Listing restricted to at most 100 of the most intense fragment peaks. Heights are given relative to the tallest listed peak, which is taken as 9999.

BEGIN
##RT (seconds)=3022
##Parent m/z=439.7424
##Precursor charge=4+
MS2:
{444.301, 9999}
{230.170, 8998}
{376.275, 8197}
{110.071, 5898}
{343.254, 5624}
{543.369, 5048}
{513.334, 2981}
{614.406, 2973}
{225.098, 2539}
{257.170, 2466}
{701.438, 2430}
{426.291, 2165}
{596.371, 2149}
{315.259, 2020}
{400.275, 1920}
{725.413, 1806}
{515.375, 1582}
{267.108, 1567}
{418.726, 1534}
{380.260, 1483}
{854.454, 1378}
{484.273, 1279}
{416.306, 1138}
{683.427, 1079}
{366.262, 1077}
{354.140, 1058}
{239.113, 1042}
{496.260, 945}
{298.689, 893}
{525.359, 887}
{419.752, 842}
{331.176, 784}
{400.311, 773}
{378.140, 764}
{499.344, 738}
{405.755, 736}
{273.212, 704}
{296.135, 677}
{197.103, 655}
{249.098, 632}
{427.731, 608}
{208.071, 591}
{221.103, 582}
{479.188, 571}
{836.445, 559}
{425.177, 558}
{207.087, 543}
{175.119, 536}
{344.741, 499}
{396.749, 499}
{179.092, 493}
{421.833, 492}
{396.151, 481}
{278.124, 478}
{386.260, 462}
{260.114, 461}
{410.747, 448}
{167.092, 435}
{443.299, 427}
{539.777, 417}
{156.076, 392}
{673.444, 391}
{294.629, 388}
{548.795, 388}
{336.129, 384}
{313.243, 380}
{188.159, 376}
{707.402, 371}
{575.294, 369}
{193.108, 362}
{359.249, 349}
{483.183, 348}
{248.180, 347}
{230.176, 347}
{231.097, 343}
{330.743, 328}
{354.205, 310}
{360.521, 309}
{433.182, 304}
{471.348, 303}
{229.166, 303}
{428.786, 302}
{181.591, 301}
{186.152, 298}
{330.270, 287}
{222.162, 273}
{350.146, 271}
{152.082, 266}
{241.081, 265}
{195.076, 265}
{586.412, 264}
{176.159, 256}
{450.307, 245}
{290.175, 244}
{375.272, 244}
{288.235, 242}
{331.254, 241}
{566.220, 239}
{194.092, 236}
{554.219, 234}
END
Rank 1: (tmt)-LTVASHEEM(ox)HK(tmt) (99%)
Theoretical neutral mass: 1754.9391 Da; Intensity explained: 74%; Bond coverage: 10 of 10
Ions assigned:
- 110.07: Imm-H
- 197.10: internal-SH-CO
- 207.09: internal-SH-H2O
- 225.10: internal-SH
- 230.17: whole tag
- 239.11: internal-HE-CO
- 249.10: internal-HE-H2O
- 257.17: y2^2+
- 267.11: internal-HE
- 278.12: internal-ASH-H2O
- 296.14: internal-ASH
- 315.26: a1
- 336.13: internal-SHE-H2O
- 343.25: b1
- 354.14: internal-SHE
- 359.25: y1-NH3
- 376.28: y1
- 378.14: internal-HEE-H2O
- 396.15: internal-HEE
- 410.75: b6-H2O^2+
- 416.31: a2
- 419.75: b6^2+
- 425.18: internal-ASHE
- 426.29: b2-H2O
- 444.30: b2
- 483.18: internal-SHEE
- 484.27: b7^2+
- 513.33: y2
- 515.38: a3
- 525.36: b3-H2O
- 543.37: b3
- 548.80: b8^2+
- 586.41: a4
- 596.37: y3-CH4SO
- 614.41: b4
- 673.44: a5
- 683.43: b5-H2O
- 701.44: b5
- 725.41: y4-CH4SO
- 854.45: y5-CH4SO

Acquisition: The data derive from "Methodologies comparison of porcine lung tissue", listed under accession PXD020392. Sampled organism(s): Sus scrofa domesticus. The sample: material: lung tissue; tmt mix: control and hydrogen sulfide inhalation lung samples; fraction: fraction 4. Enzyme used for proteolysis: trypsin. Instrument: Orbitrap Fusion Lumos, HCD.